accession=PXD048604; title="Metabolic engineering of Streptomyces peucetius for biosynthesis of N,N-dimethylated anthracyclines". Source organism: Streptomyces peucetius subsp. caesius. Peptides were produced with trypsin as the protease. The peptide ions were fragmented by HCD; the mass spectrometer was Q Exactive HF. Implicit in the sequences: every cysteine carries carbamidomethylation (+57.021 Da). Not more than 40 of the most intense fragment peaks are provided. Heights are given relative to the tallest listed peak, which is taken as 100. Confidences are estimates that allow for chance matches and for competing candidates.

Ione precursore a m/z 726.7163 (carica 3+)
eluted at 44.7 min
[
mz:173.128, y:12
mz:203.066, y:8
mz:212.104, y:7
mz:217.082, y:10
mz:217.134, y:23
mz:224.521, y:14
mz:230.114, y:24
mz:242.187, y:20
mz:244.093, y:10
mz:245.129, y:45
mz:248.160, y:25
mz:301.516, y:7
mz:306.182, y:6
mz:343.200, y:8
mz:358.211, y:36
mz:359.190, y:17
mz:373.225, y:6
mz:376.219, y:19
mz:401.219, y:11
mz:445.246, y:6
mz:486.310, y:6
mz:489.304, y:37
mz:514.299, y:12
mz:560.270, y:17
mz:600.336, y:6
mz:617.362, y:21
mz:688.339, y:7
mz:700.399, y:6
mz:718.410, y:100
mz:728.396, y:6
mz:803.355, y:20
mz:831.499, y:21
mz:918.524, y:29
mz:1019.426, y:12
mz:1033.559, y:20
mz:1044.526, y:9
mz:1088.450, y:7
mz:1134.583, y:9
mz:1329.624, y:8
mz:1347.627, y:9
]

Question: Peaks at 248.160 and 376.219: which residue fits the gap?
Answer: Gap 128.059: glutamine (Q), residue mass 128.059.

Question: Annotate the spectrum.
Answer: 248.16 [y2] | 376.22 [y3] | 489.30 [y4] | 617.36 [y5] | 718.41 [y6] | 831.50 [y7] | 918.52 [y8] | 1033.56 [y9] | 242.19 [b2] | 486.31 [b4] | 1044.53 [b9] | 1347.63 [b12] | 358.21 [y3-H2O] | 359.19 [y3-NH3] | 600.34 [y5-NH3] | 700.40 [y6-H2O] | 1329.62 [b12-H2O] | 203.07 [internal SD] | 212.10 [internal TQ-H2O] | 217.08 [internal DT] | 217.13 [internal PF-CO] | 230.11 [internal TQ] | 244.09 [internal DQ] | 245.13 [internal PF] | 343.20 [internal ITQ] | 373.23 [internal KPF] | 445.25 [internal PFIS] | 560.27 [internal PFISD]

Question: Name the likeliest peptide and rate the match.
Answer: IKPFISDQDTDSITQLQTK, 99%

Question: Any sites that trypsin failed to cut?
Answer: No missed cleavages.

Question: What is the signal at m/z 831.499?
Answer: m/z: 831.499 | Ion: y7 | Description: the last 7 residues (ITQLQTK), charge 1+

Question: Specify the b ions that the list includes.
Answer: b2, b4, b9 and b12.

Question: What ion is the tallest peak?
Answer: The peak at m/z 718.410 comes from y6, that is, the last 6 residues (TQLQTK), charge 1+.